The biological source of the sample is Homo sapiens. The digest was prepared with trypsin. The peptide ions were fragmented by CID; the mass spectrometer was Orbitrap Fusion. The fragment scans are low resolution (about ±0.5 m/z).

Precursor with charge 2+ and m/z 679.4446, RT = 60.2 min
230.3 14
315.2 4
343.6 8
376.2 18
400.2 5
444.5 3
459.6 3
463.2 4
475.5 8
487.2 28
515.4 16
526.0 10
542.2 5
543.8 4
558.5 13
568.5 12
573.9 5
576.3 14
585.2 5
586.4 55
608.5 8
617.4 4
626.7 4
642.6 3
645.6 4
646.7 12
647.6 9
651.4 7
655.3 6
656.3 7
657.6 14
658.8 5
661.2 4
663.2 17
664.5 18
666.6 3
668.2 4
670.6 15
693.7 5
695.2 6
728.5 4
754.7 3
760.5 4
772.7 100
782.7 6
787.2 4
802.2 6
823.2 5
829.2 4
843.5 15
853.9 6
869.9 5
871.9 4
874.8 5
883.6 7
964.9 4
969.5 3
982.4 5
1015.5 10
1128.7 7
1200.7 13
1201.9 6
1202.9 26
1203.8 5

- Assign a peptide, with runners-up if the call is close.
  [+229.1629]-LGSVPVTVK[+229.1629]
How sure: secure, 99%

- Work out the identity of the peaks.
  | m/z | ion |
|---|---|
| 315.2 | a1 |
| 376.2 | y1 |
| 400.2 | b2 |
| 475.5 | y2 |
| 487.2 | b3 |
| 558.5 | y3-H2O or a4 |
| 568.5 | b4-H2O |
| 576.3 | y3 |
| 586.4 | b4 |
| 657.6 | y4-H2O |
| 670.6 | prec-H2O++ |
| 772.7 | y5 |
| 782.7 | b6 |
| 883.6 | b7 |
| 1015.5 | y8 |

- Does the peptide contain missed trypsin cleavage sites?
  No, none.

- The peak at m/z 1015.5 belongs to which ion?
  At m/z 1015.5 the ion is y8, which denotes the last 8 residues (GSVPVTVK), charge 1+.